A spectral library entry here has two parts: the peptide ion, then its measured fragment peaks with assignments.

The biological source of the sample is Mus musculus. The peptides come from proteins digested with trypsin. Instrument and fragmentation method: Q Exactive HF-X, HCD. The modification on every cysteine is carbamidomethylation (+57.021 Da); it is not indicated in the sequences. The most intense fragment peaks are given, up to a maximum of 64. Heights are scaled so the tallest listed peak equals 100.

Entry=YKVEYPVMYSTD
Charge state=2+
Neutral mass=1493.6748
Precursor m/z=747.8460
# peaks
mz 129.103 h 100; mz 136.076 h 85 id imm(Y)
mz 981.488 h 62; mz 235.093 h 43 id y2
mz 699.405 h 34; mz 147.113 h 33
mz 199.180 h 33; mz 189.087 h 32
mz 187.108 h 31; mz 110.072 h 30
mz 1010.505 h 28 id b8; mz 635.357 h 27
mz 1082.535 h 26; mz 216.752 h 25
mz 120.081 h 25; mz 201.124 h 22
mz 1268.643 h 22; mz 373.209 h 22
mz 462.268 h 22; mz 227.176 h 21
mz 175.120 h 18; mz 491.235 h 18
mz 918.467 h 18; mz 296.197 h 17
mz 197.129 h 17; mz 130.087 h 17
mz 170.058 h 16; mz 879.477 h 16 id b7
mz 730.320 h 16; mz 683.340 h 16 id b5
mz 291.167 h 16; mz 173.129 h 15
mz 230.150 h 15; mz 812.352 h 15 id y7
mz 217.083 h 15 id y2-18; mz 260.198 h 15
mz 322.127 h 15 id y3; mz 185.092 h 14
mz 213.087 h 14; mz 455.261 h 14
mz 520.275 h 14 id b4; mz 286.104 h 14
mz 543.235 h 14; mz 719.360 h 14
mz 101.071 h 14; mz 362.204 h 14
mz 303.920 h 13; mz 935.497 h 13
mz 739.389 h 13; mz 102.055 h 13 id imm(E)
mz 104.053 h 13 id imm(M); mz 240.135 h 13
mz 215.139 h 12; mz 548.275 h 12
mz 901.494 h 12; mz 783.367 h 12
mz 161.092 h 11; mz 917.474 h 11
mz 715.360 h 11; mz 159.092 h 11
mz 1003.549 h 11; mz 169.134 h 10
mz 327.132 h 10; mz 314.209 h 10
//
Posterior probability: 0.99